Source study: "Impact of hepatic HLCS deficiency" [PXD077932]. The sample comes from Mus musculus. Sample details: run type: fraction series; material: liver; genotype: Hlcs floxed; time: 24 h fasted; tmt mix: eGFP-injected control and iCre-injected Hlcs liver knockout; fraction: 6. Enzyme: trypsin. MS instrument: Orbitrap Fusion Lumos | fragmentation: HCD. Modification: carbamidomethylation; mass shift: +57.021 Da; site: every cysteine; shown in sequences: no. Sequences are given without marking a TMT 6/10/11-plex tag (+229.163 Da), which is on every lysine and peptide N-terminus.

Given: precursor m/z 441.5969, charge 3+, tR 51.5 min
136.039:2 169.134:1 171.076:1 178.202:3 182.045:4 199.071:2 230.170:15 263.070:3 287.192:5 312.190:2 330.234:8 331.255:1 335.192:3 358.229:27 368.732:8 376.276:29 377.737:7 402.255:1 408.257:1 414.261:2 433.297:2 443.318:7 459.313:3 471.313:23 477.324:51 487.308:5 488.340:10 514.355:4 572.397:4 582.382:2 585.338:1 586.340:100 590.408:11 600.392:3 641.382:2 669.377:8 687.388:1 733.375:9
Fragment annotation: 230.170 (intact tag), 263.070 (int(DM(ox))), 287.192 (b1), 330.234 (a2), 358.229 (b2), 376.276 (y1), 443.318 (a3), 459.313 (y2-H2O), 471.313 (b3), 477.324 (y2), 572.397 (y3-H2O), 586.340 (b4), 590.408 (y3), 669.377 (b5-CH4SO), 733.375 (b5)
Proposed peptide: GALDM(ox)LTK, secure, 99%
PTMs: oxidation on M5
Precursor mass error: +0.6 ppm
Matched intensity: 82%
Bonds covered: 7 of 7
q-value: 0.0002
Protein match: L-xylulose reductase (Dcxr, Q91X52)
Species: Mus musculus
Neutral mass: 1321.769 Da
Order taken from the database: none